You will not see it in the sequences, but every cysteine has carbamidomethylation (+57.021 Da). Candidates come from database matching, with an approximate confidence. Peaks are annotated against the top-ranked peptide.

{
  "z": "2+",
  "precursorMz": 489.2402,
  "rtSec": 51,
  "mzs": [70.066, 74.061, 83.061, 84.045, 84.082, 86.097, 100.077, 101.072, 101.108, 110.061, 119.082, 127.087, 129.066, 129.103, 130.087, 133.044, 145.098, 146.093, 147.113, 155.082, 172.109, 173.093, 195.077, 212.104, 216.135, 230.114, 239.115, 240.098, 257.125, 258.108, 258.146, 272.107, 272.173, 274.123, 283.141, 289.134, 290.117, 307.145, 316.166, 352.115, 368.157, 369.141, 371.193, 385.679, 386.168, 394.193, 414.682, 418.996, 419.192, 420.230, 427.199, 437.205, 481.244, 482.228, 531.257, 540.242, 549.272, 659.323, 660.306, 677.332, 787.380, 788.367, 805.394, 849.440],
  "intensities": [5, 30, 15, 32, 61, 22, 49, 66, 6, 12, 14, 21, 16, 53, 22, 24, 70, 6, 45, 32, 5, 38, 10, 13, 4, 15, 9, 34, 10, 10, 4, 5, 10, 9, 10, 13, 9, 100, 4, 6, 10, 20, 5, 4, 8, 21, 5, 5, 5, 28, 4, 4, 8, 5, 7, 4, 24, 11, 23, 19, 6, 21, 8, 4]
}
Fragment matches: y1 (147.113); y2 (307.145); y3 (420.230); y4 (549.272); y5 (677.332); y6 (805.394); b2 (173.093); y1-H2O (129.103); y1-NH3 (130.087); y2-H2O (289.134); y2-NH3 (290.117); y4-H2O (531.257); y5-H2O (659.323); y5-NH3 (660.306); y6-H2O (787.380); y6-NH3 (788.367); y6-H2O 2+ (394.193); b2-H2O (155.082); b3-H2O (283.141); b5-H2O (540.242); a2 (145.098); int. TQ-H2O (212.104); int. TQ (230.114); int. QE-H2O (240.098); int. QQ (257.125); int. QE (258.108); int. IC (274.123); int. QQE-H2O (368.157); int. QEI (371.193); int. QQE (386.168); T immonium (74.061); E-H2O immonium (84.045); K-NH3 immonium (84.082); L/I immonium (86.097); Q immonium (101.072); K immonium (101.108); C(cam) immonium (133.044)
Call: ATQQEICK (confident, 99%)
Modifications: only the fixed ones
Elemental formula: C39H68N12O15S
Calculated monoisotopic mass: 976.4648 Da
Precursor error: +1.1 ppm
Intensity explained: 78%
Cleavages seen: 6 of 7
Neutral mass: 976.466 Da
Specificity: one end was not made by the enzyme
Order not shown by the fragments: A1-T2

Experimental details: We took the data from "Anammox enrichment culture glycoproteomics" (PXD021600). Species in the dataset: Candidatus Kuenenia stuttgartensis and Candidatus Brocadia sapporoensis. The sample: material: enrichment culture biomass. Digestion enzyme: trypsin. Fragmentation: HCD; instrument: Q Exactive.